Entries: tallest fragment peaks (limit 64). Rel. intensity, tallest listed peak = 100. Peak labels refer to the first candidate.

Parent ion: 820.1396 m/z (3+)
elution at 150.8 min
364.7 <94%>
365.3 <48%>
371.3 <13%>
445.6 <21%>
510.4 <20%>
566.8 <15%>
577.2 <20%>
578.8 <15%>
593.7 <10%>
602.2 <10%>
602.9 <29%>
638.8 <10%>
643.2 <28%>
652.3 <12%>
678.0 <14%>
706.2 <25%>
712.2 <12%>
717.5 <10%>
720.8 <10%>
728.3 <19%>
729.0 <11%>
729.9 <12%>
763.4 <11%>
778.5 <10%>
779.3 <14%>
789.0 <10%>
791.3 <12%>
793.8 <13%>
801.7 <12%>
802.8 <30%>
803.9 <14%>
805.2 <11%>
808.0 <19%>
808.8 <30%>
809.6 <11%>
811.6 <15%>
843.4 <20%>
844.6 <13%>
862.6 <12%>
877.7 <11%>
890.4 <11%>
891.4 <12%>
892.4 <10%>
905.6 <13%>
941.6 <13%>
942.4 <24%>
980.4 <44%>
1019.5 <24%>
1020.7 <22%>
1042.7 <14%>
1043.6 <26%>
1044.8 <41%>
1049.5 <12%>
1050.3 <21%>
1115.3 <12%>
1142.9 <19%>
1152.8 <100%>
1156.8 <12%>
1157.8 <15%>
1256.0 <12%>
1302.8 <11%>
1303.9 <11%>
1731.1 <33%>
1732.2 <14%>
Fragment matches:
y4^2: 364.7
y3: 371.3
b3: 577.2
y8^2: 578.8
b9^2: 602.2
b4: 706.2
y11^2: 720.8
y13-H2O^2: 811.6
y5: 843.4
b6: 890.4
y15^2: 941.6
b7: 1019.5
y7: 1043.6
b15^2: 1044.8
y17^2: 1049.5
Match: [TMT6plex]-MTDEIAELAVLSLDK[TMT6plex]PVR
Estimated confidence: 99%
PTMs: a TMT 6/10/11-plex tag on the N-terminus and a TMT 6/10/11-plex tag on K15; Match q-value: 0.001; Peptide ends: one end was not made by the enzyme

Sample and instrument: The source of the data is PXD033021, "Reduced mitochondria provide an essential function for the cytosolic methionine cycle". The sample analysed here came from Paratrimastix pyriformis. Enzyme: trypsin. Fragmentation by CID; spectra measured on Orbitrap Fusion. Fragment tolerance: 0.5 m/z.